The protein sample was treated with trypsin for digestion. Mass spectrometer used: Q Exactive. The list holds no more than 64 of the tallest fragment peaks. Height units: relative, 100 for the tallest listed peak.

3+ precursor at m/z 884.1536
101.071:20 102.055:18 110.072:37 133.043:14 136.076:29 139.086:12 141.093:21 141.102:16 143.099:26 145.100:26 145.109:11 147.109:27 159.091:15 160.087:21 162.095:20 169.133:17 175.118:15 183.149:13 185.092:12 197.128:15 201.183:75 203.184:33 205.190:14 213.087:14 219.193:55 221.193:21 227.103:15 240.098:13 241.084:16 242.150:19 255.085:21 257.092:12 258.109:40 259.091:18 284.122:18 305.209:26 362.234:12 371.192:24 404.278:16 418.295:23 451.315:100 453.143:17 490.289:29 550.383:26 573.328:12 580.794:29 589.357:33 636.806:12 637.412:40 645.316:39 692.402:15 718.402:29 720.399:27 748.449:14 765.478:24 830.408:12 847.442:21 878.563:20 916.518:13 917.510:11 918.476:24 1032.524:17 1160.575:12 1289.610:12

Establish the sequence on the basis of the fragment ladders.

The precursor ion at m/z 884.1536 carries charge 3+, so its neutral mass is 2649.439 Da.

Series: y; read from: C-terminus; start: water plus a proton (19.018):
y1 451.315: +432.297 = K(+304.21)
y2 550.383: +99.068 = V
y3 637.412: +87.029 = S
y4 765.478: +128.066 = Q
y5 878.563: +113.085 = L/I
Last y ion to MH+: 1771.88 = a stretch that the mass alone does not identify

b fragments, read from the N-terminus, starting with one proton (1.007):
b1 362.234: +361.227 = G with the terminal +304.21
b2 490.289: +128.055 = Q
b3 589.357: +99.068 = V
b4 718.402: +129.045 = E
b5 847.442: +129.040 = tentatively E
b6 918.476: +71.034 = A
b7 1032.524: +114.048 = N
b8 1160.575: +128.051 = Q
b9 1289.610: +129.035 = E

b 1289.610 plus y 878.563 differs from the neutral mass plus two protons by 483.28 = a stretch that the mass alone does not identify

Sequence with mass gaps: (itraq8)-GQVE{129.040}ANQE{483.28}LQSVK(itraq8). L stands for leucine or isoleucine, which have the same mass.

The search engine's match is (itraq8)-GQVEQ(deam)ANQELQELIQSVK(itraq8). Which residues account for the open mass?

129.040: Q(deam), 129.043 by calculation
483.28: LQEL, 483.269 by calculation
The whole peptide comes to 2649.443 Da, against 2649.439 measured.

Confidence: 98%
Fragment annotation:
101.07  imm Q
102.06  imm E
305.21  intact tag
362.23  b1+
371.19  int QEL
451.32  y1+
490.29  b2+
550.38  y2+
589.36  b3+
637.41  y3+
718.40  b4+
748.45  y4-NH3+
765.48  y4+
830.41  b5-NH3+
847.44  b5+
878.56  y5+
918.48  b6+
1032.52  b7+
1160.58  b8+
1289.61  b9+